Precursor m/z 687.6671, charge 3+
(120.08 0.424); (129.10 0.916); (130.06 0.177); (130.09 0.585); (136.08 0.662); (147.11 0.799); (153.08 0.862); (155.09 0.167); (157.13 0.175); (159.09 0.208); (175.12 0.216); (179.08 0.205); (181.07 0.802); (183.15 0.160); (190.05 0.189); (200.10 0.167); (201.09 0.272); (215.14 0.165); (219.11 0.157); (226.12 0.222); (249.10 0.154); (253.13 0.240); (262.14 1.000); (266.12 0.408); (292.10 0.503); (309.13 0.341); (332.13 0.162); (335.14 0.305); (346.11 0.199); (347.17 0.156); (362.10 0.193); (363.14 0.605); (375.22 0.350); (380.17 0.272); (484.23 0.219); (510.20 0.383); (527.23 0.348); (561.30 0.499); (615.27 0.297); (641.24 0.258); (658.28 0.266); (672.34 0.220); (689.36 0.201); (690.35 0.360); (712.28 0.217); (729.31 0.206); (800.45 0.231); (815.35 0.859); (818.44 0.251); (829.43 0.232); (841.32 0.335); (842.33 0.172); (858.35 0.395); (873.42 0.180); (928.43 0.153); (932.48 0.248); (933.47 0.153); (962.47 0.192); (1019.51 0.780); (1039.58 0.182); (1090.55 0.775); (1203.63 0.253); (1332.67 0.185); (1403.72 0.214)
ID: (carb)-HQAFMAELASNKEWLDK (fairly high, 85%)
PTMs: carbamylation on the N-terminus | Calculated mass: 2059.9786 Da | Backbone bonds with an ion: 16 of 16 | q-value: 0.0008 | Source protein: Spectrin beta chain, non-erythrocytic 1 (SPTBN1, Q01082) | Location: 1316-1332 | Measured neutral mass: 2059.979 Da | Order not fixed by the main ion series: none
Peak annotations:
mz,ion
120.08,F immonium
129.10,y1-H2O
130.09,y1-NH3
147.11,y1
153.08,a1
159.09,W immonium
181.07,b1
200.10,internal QA
201.09,internal AE
219.11,internal AF
262.14,y2
292.10,b2-NH3
309.13,b2
332.13,internal MAE
347.17,internal QAF
363.14,b3-NH3
375.22,y3
380.17,b3
510.20,b4-NH3
527.23,b4
561.30,y4
641.24,b5-NH3
658.28,b5
672.34,y5-H2O
690.35,y5
712.28,b6-NH3
729.31,b6
818.44,y6
858.35,b7
932.48,y7
1019.51,y8
1090.55,y9
1203.63,y10
1332.67,y11
1403.72,y12

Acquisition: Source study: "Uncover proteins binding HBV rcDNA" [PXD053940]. Origin (species): Homo sapiens. Sample details: strain: HepG2-NTCP-K7; material: cell extract; time: 5 min; extract: streptavidin bead pull-down, urea elution. Protein digestion was performed with trypsin. The fragmentation method was HCD, and the measurements were made on Orbitrap Exploris 480.